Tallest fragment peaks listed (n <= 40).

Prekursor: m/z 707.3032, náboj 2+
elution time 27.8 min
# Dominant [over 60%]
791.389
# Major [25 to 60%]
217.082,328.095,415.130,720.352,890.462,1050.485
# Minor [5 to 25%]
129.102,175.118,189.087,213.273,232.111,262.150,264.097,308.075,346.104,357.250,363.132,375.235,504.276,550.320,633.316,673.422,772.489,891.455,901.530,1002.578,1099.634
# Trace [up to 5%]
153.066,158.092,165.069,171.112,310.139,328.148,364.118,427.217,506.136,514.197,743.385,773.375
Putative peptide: ESM(+15.99)C(+57.02)VASEELSR
Probability: 99%
PTMs: oxidation on M3 and carbamidomethylation on C4
Elemental formula: C54H92N16O24S2
Calculated monoisotopic mass: 1412.5912 Da
Error: +0.5 ppm
Explained intensity: 62%
Bonds covered: 10 of 11
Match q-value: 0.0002
Residues the ladder does not order: E1-S2
Peak assignments: y7 (791.389) | b2 (217.082) | y6 (720.352) | y9 (1050.485) | y8 (890.462) | b3-H2O (346.104) | y1 (175.118) | y4 (504.276) | a2 (189.087) | y3 (375.235) | y2 (262.150) | y5 (633.316) | internal-M(+15.99)C(+57.02) (308.075) | y7-H2O (773.375) | y1-NH3 (158.092) | b4-H2O (506.136) | b3 (364.118) | internal-VA (171.112)

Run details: The biological source of the sample is Hyphomicrobium sp. MC8b. Conditions of this sample: strain: MC8b; material: cells; medium: mineral minimal medium; time: exponential phase; genome: PRJEB40967. The peptides come from proteins digested with trypsin. Acquired on Q Exactive HF.